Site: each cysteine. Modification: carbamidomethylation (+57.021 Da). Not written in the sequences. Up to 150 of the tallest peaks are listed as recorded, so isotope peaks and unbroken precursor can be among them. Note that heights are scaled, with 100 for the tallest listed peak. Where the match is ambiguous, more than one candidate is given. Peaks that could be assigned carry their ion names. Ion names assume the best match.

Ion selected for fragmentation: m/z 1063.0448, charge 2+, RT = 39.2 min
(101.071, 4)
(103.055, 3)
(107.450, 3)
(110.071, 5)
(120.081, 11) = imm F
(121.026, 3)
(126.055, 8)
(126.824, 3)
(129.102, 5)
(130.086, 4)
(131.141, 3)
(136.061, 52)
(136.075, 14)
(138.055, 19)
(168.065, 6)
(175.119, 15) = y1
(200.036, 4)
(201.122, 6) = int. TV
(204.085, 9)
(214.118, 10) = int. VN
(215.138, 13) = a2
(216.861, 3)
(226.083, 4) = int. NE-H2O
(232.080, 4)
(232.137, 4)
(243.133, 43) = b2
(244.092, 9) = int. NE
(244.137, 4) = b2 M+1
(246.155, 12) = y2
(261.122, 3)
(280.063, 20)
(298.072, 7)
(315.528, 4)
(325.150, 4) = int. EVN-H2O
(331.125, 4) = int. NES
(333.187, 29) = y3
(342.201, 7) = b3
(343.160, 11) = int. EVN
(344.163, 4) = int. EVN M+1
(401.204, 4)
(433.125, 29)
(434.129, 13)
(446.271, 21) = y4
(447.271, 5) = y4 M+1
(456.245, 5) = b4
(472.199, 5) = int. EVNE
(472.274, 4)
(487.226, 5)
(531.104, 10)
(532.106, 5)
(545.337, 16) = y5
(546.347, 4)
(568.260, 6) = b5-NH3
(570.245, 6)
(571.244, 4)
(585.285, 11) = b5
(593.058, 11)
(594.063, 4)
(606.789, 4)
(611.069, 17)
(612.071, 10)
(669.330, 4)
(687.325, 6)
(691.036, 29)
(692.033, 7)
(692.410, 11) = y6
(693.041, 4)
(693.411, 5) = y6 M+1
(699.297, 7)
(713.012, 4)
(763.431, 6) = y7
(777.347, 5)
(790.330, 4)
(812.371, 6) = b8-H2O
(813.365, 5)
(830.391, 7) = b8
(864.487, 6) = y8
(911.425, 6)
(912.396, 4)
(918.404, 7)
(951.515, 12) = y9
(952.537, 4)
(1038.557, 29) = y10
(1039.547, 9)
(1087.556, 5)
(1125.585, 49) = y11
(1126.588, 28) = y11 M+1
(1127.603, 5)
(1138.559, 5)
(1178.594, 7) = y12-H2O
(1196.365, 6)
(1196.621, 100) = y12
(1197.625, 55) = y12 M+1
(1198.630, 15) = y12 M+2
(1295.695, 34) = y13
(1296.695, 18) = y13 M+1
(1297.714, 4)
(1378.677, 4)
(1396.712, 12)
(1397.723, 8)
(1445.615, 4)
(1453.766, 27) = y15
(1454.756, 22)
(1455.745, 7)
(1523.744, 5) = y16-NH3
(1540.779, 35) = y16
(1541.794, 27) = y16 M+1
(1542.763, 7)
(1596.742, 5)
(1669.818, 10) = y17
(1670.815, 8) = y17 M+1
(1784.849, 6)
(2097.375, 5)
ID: IEVNESGTVASSSTAFVISAR (prob. 0.99)
Molecular formula: C90H149N25O34 | Share of listed intensity explained: 59% | Backbone bonds with an ion: 18 of 20 | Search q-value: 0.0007 | Precursor neutral mass: 2124.075 Da

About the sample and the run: Digestion enzyme: trypsin. Acquisition was done on Q Exactive.